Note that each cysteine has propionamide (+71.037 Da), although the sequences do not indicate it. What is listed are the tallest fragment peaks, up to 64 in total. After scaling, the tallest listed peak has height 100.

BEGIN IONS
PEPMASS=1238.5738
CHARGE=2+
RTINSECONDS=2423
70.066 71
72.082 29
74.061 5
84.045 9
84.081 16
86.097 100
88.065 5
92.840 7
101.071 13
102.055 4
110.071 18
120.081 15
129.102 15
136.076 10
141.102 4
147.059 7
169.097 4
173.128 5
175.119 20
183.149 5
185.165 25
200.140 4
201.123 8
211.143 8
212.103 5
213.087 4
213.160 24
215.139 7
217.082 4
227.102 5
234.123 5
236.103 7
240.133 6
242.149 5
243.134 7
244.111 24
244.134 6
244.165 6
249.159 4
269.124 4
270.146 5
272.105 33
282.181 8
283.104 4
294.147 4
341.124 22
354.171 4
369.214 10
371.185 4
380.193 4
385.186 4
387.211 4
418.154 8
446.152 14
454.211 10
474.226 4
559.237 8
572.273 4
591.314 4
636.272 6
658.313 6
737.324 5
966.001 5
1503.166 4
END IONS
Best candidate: LVSSPCCIVTSTYGWTANM(ox)ER (confidence 0.90)
Modified residues: oxidation on M19 | Theoretical neutral mass: 2475.1233 Da | Protein: Heat shock protein HSP 90-beta (HSP90AB1, P08238) | Position in protein: 584-604 | Taxon: Homo sapiens | Neutral mass: 2475.133 Da
Peak annotations: 70.07 (immonium P), 72.08 (immonium V), 74.06 (immonium T), 84.05 (immonium E-H2O), 86.10 (immonium L/I), 102.06 (immonium E), 136.08 (immonium Y), 173.13 (internal VT-CO), 175.12 (y1), 185.17 (a2), 201.12 (internal VT), 213.16 (b2), 244.11 (internal PC-CO), 272.11 (internal PC), 282.18 (b3-H2O), 369.21 (b4-H2O), 446.15 (internal PCC), 559.24 (internal PCCI), 636.27 (y5), 658.31 (b6), 737.32 (y6)

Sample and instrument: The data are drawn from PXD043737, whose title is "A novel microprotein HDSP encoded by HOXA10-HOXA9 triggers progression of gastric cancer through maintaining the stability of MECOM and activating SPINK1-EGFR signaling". Source organism: Homo sapiens. Cleaved with trypsin. MS instrument: Q Exactive HF | fragmentation: HCD.